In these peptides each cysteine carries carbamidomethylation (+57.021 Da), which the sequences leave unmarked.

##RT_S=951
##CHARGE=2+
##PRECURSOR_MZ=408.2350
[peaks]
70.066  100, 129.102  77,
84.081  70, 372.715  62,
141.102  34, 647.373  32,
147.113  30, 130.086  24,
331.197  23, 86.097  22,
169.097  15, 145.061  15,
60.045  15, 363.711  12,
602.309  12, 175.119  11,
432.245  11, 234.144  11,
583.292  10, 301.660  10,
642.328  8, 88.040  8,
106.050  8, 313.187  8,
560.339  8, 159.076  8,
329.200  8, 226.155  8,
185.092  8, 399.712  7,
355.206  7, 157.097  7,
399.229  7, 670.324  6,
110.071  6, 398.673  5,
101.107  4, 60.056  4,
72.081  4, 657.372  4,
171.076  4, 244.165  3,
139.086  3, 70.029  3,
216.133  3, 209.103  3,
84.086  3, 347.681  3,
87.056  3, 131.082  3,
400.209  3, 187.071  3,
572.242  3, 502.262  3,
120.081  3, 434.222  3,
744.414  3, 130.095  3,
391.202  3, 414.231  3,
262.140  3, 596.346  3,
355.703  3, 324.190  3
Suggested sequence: APSTKPSK
Posterior probability: 98%
Mods: none
Molecular formula: C35H62N10O12
Explained intensity: 70%
Bond coverage: 6 of 7
Protein match: BM88 antigen (EGK_05829, A0A8J8Y4J7)
Species: Macaca mulatta
Measured neutral mass: 814.455 Da
Order not shown by the fragments: T4-K5
Fragment matches:
- 147.113: y1
- 234.144: y2
- 331.197: y3
- 560.339: y5
- 647.373: y6
- 324.190: y6^2
- 372.715: y7^2
- 169.097: b2
- 129.102: y1-H2O
- 130.086: y1-NH3
- 216.133: y2-H2O
- 313.187: y3-H2O
- 363.711: y7-H2O^2
- 141.102: a2
- 399.229: parent-H2O^2
- 157.097: int. PS-CO
- 185.092: int. PS
- 226.155: int. KP
- 414.231: int. PSTK
- 60.045: immonium S
- 70.066: immonium P
- 84.081: immonium K-NH3
- 101.107: immonium K

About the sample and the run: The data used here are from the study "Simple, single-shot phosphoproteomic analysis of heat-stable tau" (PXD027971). The study covers Macaca mulatta and Rattus norvegicus. Experimental condition: material: dorsolateral prefrontal cortex; time: 19.5 years of age; age group: aged, low tau phosphorylation; extract: heat-stable fraction, total lysate (unenriched). Digest: trypsin. The mass spectrometer used for acquisition was Q Exactive.